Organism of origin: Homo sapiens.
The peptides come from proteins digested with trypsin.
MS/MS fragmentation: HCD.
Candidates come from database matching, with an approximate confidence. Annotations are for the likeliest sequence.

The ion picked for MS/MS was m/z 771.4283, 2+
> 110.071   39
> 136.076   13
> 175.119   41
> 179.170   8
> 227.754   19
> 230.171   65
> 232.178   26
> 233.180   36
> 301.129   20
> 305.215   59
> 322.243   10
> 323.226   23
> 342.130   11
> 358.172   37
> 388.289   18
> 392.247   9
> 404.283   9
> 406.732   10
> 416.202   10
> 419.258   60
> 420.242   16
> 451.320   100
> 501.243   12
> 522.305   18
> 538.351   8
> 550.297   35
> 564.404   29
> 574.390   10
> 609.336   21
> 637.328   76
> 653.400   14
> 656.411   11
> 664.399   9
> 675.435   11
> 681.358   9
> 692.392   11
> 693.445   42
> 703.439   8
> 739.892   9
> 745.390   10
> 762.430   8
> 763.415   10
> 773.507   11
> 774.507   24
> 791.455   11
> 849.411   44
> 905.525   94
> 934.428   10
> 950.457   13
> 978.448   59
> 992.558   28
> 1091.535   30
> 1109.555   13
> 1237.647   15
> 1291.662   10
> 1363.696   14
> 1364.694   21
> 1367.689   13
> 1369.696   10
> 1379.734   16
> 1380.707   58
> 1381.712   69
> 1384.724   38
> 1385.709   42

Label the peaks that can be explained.
451.32 y1 | 564.40 y2 | 693.45 y3 | 905.53 y5 | 992.56 y6 | 419.26 b1 | 550.30 b2 | 637.33 b3 | 849.41 b5 | 978.45 b6 | 1091.54 b7 | 675.44 y3-H2O | 522.31 a2 | 609.34 a3 | 950.46 a6 | 342.13 internal PDE | 305.22 whole tag

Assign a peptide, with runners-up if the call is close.
(tmtpro)-NMSPDEIK(tmtpro) (99%)